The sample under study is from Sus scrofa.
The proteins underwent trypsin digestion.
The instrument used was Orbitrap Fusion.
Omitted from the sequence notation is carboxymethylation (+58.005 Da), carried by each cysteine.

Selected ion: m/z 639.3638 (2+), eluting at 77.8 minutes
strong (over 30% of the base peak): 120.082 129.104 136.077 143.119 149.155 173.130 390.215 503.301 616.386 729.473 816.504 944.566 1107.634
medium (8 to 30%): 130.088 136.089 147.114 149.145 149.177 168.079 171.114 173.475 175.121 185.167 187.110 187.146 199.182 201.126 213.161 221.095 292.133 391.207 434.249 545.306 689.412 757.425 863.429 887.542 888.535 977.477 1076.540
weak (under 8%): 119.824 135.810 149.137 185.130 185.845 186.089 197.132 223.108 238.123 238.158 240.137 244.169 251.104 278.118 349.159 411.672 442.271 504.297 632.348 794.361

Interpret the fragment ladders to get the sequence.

Precursor neutral mass is 1276.713 Da (m/z 639.3638, charge state 2+).

y ladder as read from the C-terminus, with water plus a proton (19.018) as the base:
y1 175.121: +156.103 = R
y3 390.215: +215.094 = maybe N + T, or Q + S; order not shown
y4 503.301: +113.086 = L/I
y5 616.386: +113.085 = L/I
y6 729.473: +113.087 = L/I
y7 816.504: +87.031 = S
y8 887.542: +71.038 = A
y9 944.566: +57.024 = G
y10 1107.634: +163.068 = Y
From the last y ion to the whole peptide (MH+): 170.09 = maybe A + V, or G + L/I; order not shown

b ions, from the N-terminus, starting at a proton (1.007):
b2 171.114: +170.107 = maybe A + V, or G + L/I; order not shown
b4 391.207: +220.093 = maybe G + Y; order not shown
b? 888.535: +497.328 = residues left unassigned
Gap between the last b ion and the whole peptide (MH+, less water): 371.17 = residues left unassigned

Partial sequence: (170.107 Da)YGASLLL(215.094 Da)R. Leu and Ile weigh the same, so both are written L.

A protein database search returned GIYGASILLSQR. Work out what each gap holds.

Gap 170.107 -> GI (170.106)
Gap 215.094 -> SQ (215.091)
Total: 1276.714 Da calculated, 1276.713 Da from the precursor.

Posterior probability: 0.99
Ions assigned: y1 (175.121), y3 (390.215), y4 (503.301), y5 (616.386), y6 (729.473), y7 (816.504), y8 (887.542), y9 (944.566), y10 (1107.634), b2 (171.114), b4 (391.207), b9 (888.535), a2 (143.119), internal SI-CO (173.130), internal SI (201.126), internal YG (221.095), internal YGA (292.133), internal LLSQ (442.271), immonium Y (136.077)